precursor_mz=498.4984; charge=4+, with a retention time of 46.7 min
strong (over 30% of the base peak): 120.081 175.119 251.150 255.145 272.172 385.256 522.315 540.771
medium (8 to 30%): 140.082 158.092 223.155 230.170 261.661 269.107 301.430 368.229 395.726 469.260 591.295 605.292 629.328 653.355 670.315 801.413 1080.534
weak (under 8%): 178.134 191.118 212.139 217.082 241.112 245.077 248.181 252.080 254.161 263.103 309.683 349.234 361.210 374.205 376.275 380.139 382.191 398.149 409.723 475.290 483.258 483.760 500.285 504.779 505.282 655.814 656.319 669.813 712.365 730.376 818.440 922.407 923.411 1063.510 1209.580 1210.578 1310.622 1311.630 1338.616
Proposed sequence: (+229.16)-MRETAFDEEMHLPR
Estimated confidence: firm
Close rivals: nothing close
Modifications: a TMT 6/10/11-plex tag on the N-terminus
Chemical formula: C82[13C]4H136N23[15N]O26S2
Theoretical neutral mass: 1989.9604 Da
Error: +2.1 ppm
Bonds covered: 11 of 13
Organism: Mus musculus
Order not fixed by the main ion series: R2-T4
Annotation: 120.081 immonium F | 158.092 y(1)-NH3 | 175.119 y(1) | 217.082 internal DE-CO | 223.155 internal HL-CO | 230.170 intact tag | 241.112 internal MH-CO | 245.077 internal DE | 251.150 internal HL | 254.161 y(2)-H2O | 255.145 y(2)-NH3 | 261.661 y(4)++ | 263.103 internal FD | 269.107 internal MH | 272.172 y(2) | 361.210 b(1) | 368.229 y(3)-NH3 | 374.205 b(4)++ | 380.139 internal EMH-H2O | 382.191 internal MHL | 385.256 y(3) | 398.149 internal EMH | 409.723 b(5)++ | 483.258 b(6)++ | 483.760 b(6)++ iso1 | 500.285 b(2)-NH3 | 522.315 y(4) | 540.771 b(7)++ | 605.292 b(8)++ | 629.328 b(3)-NH3 | 653.355 y(5) | 669.813 b(9)++ | 670.315 b(9)++ iso1 | 730.376 b(4)-NH3 | 801.413 b(5)-NH3 | 818.440 b(5) | 1063.510 b(7)-NH3 | 1080.534 b(7) | 1209.580 b(8) | 1210.578 b(8) iso1 | 1310.622 a(9) | 1311.630 a(9) iso1 | 1338.616 b(9)

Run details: The sample comes from Mus musculus. Recorded for this sample: run type: fraction series; material: hippocampus; time: 12 months of age; extract: RIPA-insoluble fraction (8 M urea, 2% SDS); tmt mix: wild type and N40K transgenic; fraction: 32. The digesting enzyme was trypsin. Recorded with HCD fragmentation (instrument: Q Exactive HF).